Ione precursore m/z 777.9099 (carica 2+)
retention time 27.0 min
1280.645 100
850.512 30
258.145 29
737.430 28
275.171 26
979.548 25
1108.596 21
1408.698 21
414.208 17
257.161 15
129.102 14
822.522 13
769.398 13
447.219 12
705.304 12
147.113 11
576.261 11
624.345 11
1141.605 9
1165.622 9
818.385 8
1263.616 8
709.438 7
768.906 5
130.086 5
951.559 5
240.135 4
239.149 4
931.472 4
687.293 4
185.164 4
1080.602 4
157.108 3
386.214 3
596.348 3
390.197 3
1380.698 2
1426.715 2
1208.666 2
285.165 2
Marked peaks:
147.113	y1+ +K
275.171	y2+ +Q
390.197	y3+ +D
447.219	y4+ +G
576.261	y5+ +E
705.304	y6+ +E
818.385	y7+ +I
931.472	y8+ +L
1141.605	y10+ +PL
285.165	b2+ +RQ
414.208	b3+ +E
624.345	b5+ +PL
737.430	b6+ +L
850.512	b7+ +I
979.548	b8+ +E
1108.596	b9+ +E
1165.622	b10+ +G
1280.645	b11+ +D
1408.698	b12+ +Q
129.102	y1-H2O+
130.086	y1-NH3+
257.161	y2-H2O+
258.145	y2-NH3+
687.293	y6-H2O+
1380.698	y12-H2O+
1263.616	b11-NH3+
386.214	a3+
596.348	a5+
709.438	a6+
822.522	a7+
951.559	a8+
1080.602	a9+
768.906	precursor-H2O++
769.398	precursor-NH3++
Match: RQEPLLIEEGDQK
Conf.: very high
Chemical formula: C66H111N19O24 | Theoretical neutral mass: 1553.8049 Da | Backbone bonds with an ion: 10 of 12 | Protein match: Carboxymuconolactone decarboxylase-like domain-containing protein (SMACR_06509, A0A8S8ZHJ2) | Location: 263-275 | Measured neutral mass: 1553.805 Da

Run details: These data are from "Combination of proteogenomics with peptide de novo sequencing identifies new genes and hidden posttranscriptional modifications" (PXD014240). The sample derives from Sordaria macrospora. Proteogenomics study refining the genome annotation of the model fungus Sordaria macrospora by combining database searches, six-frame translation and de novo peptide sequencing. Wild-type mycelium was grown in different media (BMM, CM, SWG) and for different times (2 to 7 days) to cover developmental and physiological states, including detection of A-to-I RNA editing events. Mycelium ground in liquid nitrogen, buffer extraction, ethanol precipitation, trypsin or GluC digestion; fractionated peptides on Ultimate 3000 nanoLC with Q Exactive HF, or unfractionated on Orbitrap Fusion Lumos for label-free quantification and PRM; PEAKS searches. Sample details: strain: R19027 (wild type); genotype: wild type; genome: PRJNA391581; material: mycelium; time: 7 days; medium: BMM liquid medium; method: trypsin digestion, pH 8. Digested with trypsin.